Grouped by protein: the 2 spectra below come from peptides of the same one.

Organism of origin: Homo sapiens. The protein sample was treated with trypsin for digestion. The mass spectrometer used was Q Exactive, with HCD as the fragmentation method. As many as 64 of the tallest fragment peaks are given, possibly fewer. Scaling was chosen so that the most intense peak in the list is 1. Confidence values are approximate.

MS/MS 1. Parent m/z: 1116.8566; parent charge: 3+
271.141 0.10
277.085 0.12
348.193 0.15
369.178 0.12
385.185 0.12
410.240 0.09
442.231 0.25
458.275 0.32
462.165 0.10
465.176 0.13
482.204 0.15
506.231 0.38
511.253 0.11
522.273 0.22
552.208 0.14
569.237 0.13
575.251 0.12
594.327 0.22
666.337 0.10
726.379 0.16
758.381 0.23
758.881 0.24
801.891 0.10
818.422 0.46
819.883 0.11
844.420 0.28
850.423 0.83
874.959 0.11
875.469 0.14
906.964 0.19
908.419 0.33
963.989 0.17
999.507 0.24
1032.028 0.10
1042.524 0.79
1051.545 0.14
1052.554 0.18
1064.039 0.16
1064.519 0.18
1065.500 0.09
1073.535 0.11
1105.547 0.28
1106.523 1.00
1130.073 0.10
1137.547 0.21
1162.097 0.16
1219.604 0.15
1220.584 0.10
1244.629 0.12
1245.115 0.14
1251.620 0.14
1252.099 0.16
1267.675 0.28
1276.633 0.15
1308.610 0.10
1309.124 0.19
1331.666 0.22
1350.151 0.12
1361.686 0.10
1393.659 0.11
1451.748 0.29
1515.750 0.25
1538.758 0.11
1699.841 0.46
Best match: NVGNNSFNDIM(ox)EANLPSPSPKPTPSSDM(ox)TVR
Certainty: 99%
Competing matches: n/a
What each peak is:
y(4)	522.273
y(8)	908.419
y(10)	1106.523
y(12)	1331.666
y(12)++	666.337
y(14)	1515.750
y(14)++	758.381
y(15)++	801.891
y(16)	1699.841
y(16)++	850.423
y(17)++	906.964
y(18)++	963.989
y(19)++	999.507
y(20)++	1064.039
y(21)++	1137.547
y(24)++	1308.610
b(3)	271.141
b(4)	385.185
y(4)-CH4SO	458.275
y(8)-CH4SO	844.420
y(10)-CH4SO	1042.524
y(12)-CH4SO	1267.675
y(14)-CH4SO	1451.748
y(14)-CH4SO++	726.379
y(16)-CH4SO++	818.422
y(20)-CH4SO++	1032.028
y(21)-CH4SO++	1105.547
y(24)-CH4SO++	1276.633
b(5)-NH3	482.204
b(6)-NH3	569.237
int(M(ox)E)	277.085
int(PSPS)	369.178
int(PSPK)	410.240
int(M(ox)EAN)	462.165
int(PSPSPK)	594.327
y(14)++ isotope	758.881

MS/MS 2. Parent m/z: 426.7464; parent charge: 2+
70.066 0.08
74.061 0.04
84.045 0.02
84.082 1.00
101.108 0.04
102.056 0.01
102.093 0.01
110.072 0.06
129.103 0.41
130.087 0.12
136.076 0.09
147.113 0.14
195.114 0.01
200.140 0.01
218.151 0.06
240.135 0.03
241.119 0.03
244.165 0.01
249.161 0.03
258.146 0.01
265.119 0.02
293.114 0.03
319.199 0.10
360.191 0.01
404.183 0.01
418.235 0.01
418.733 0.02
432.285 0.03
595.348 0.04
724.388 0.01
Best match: KEYITAK
Certainty: 99%
Competing matches: n/a
What each peak is:
y(1)	147.113
y(2)	218.151
y(3)	319.199
y(4)	432.285
y(5)	595.348
y(6)	724.388
b(2)	258.146
y(1)-H2O	129.103
y(1)-NH3	130.087
y(2)-H2O	200.140
b(2)-H2O	240.135
b(2)-NH3	241.119
b(3)-NH3	404.183
a(1)	101.108
precursor-NH3++	418.235
imm T	74.061
imm E-H2O	84.045
imm K-NH3	84.082
imm E	102.056
imm Y	136.076

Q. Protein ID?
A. Arf-GAP with SH3 domain, ANK repeat and PH domain-containing protein 1 (ASAP1, Q9ULH1).

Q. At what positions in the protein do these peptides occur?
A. NVGNNSFNDIMEANLPSPSPKPTPSSDMTVR (509-539), KEYITAK (540-546).

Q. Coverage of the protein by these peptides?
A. That is 38 of 1129 residues, so 3%.